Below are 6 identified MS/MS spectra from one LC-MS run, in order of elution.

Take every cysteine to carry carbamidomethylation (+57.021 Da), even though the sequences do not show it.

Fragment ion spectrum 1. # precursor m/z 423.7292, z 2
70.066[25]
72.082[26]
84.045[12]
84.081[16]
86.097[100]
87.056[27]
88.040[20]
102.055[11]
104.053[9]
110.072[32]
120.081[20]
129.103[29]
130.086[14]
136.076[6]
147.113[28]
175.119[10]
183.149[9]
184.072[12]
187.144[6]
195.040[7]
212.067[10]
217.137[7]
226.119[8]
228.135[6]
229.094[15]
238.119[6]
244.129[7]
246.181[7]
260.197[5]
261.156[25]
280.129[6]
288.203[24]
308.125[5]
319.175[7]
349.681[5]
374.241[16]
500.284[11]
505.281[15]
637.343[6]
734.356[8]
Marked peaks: 86.097 = imm. L/I, 129.103 = y(1)-H2O+, 147.113 = y(1)+, 87.056 = a(1)+, 261.156 = y(2)+, 84.081 = imm. K-NH3, 374.241 = y(3)+, 229.094 = b(2)+, 505.281 = y(4)+, 130.086 = y(1)-NH3+, 212.067 = b(2)-NH3+, 104.053 = imm. M, 244.129 = y(2)-NH3+, 228.135 = internal NL
Peptide: NNLMINK (prob. 0.99)

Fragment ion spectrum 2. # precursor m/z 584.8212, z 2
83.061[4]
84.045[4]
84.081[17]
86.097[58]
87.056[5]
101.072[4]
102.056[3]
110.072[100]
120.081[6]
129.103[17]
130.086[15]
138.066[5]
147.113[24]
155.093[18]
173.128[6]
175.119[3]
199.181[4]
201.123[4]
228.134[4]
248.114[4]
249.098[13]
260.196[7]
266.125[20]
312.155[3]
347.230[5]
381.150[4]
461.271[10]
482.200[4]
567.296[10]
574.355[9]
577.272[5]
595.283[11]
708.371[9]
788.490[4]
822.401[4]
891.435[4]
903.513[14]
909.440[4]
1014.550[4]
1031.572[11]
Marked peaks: 110.072 = imm. H, 86.097 = imm. L/I, 147.113 = y(1)+, 266.125 = b(2)+, 129.103 = y(1)-H2O+, 84.081 = imm. K-NH3, 130.086 = y(1)-NH3+, 903.513 = y(8)+, 249.098 = b(2)-NH3+, 595.283 = b(5)+, 1031.572 = y(9)+, 461.271 = y(4)+, 708.371 = b(6)+, 574.355 = y(5)+, 260.196 = y(2)+, 173.128 = internal SL-CO, 87.056 = imm. N, 577.272 = b(5)-H2O+, 347.230 = y(3)+, 909.440 = b(8)+, 101.072 = imm. Q, 482.200 = b(4)+, 84.045 = imm. Q-NH3, 891.435 = b(8)-H2O+, 788.490 = y(7)+, 228.134 = internal IN, 381.150 = b(3)+, 1014.550 = y(9)-NH3+, 248.114 = b(2)-H2O+, 822.401 = b(7)+, 201.123 = internal SL
Peptide: HQDTIINSLK (prob. 0.99)

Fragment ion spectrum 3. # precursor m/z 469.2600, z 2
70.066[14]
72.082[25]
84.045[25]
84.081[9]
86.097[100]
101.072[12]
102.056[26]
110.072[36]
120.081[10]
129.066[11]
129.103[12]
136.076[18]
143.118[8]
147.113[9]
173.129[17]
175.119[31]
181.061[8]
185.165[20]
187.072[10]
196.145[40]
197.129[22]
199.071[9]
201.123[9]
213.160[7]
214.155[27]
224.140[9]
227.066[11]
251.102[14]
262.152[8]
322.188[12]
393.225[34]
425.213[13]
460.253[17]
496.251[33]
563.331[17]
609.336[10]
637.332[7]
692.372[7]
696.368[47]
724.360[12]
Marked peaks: 86.097 = imm. L/I, 696.368 = y(6)+, 496.251 = y(4)+, 175.119 = y(1)+, 214.155 = a(2)+, 84.045 = imm. Q-NH3, 136.076 = imm. Y, 173.129 = internal IS-CO, 460.253 = precursor-H2O++, 251.102 = internal YS, 425.213 = y(3)+, 101.072 = a(1)+, 609.336 = y(5)+, 201.123 = internal IS, 224.140 = b(2)-H2O+, 262.152 = y(2)+
Peptide: QISLAYSR (prob. 0.99)

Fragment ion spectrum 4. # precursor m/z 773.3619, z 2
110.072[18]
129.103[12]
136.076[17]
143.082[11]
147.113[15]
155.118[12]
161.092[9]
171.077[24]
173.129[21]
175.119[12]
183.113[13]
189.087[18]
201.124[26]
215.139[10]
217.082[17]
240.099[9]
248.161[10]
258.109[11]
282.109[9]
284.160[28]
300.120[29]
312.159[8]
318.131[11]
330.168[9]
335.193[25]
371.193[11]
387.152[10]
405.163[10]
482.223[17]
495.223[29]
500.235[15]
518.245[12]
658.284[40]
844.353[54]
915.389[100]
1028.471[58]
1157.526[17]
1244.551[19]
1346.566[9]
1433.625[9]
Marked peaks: 915.389 = y(8)+, 1028.471 = y(9)+, 844.353 = y(7)+, 658.284 = y(5)+, 495.223 = y(4)+, 300.120 = internal TSE-H2O, 284.160 = b(3)-H2O+, 201.124 = b(2)+, 335.193 = y(3)+, 171.077 = internal ST-H2O, 173.129 = a(2)+, 1244.551 = y(11)+, 189.087 = internal ST, 217.082 = internal SE, 1157.526 = y(10)+, 136.076 = imm. Y, 500.235 = b(5)-H2O+, 147.113 = y(1)+, 183.113 = b(2)-H2O+, 518.245 = b(5)+, 129.103 = y(1)-H2O+, 371.193 = b(4)-H2O+, 318.131 = internal TSE, 258.109 = internal AAD, 143.082 = internal AA, 248.161 = y(2)+, 405.163 = internal STSE, 161.092 = internal ST-CO, 330.168 = internal SEI, 312.159 = internal SEI-H2O
Peptide: LSTSEIAADYCSTK (prob. 0.99)

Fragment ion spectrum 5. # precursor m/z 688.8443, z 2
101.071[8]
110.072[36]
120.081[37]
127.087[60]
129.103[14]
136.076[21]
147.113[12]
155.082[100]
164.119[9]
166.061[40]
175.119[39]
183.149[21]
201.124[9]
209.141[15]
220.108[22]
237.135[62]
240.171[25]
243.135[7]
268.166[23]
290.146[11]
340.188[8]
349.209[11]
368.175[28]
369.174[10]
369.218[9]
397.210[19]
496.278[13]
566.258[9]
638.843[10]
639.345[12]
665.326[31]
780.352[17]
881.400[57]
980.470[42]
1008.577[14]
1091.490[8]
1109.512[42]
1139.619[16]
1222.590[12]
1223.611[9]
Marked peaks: 155.082 = b(2)+, 127.087 = a(2)+, 881.400 = y(7)+, 1109.512 = y(9)+, 980.470 = y(8)+, 175.119 = y(1)+, 120.081 = imm. F, 665.326 = y(5)+, 240.171 = a(3)+, 268.166 = b(3)+, 397.210 = b(4)+, 780.352 = y(6)+, 496.278 = b(5)+, 1222.590 = y(10)+, 290.146 = y(2)+, 566.258 = y(4)+, 201.124 = internal VT, 340.188 = internal PIE, 243.135 = internal IE
Peptide: GPIEVTDVFEDR (prob. 0.90)

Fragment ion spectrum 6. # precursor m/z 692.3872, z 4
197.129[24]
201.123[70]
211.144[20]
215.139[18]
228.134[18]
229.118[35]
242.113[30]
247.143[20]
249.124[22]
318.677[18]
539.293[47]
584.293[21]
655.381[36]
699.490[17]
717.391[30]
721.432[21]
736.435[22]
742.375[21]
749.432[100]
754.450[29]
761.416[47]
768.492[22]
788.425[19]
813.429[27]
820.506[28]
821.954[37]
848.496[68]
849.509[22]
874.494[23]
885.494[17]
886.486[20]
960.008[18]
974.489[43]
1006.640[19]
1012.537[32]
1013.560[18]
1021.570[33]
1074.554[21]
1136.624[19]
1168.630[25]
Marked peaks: 749.432 = b(7)+, 848.496 = b(8)+, 539.293 = b(5)+, 821.954 = y(15)++, 820.506 = a(8)+, 721.432 = a(7)+, 1006.640 = y(10)+, 318.677 = b(6)++, 960.008 = y(17)++, 228.134 = internal VGA
Peptide: RPEGVPLVFESFSWEHGILVGALVK (prob. 0.90)

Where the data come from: Proteolytic enzyme: trypsin. Spectra were acquired by HCD fragmentation.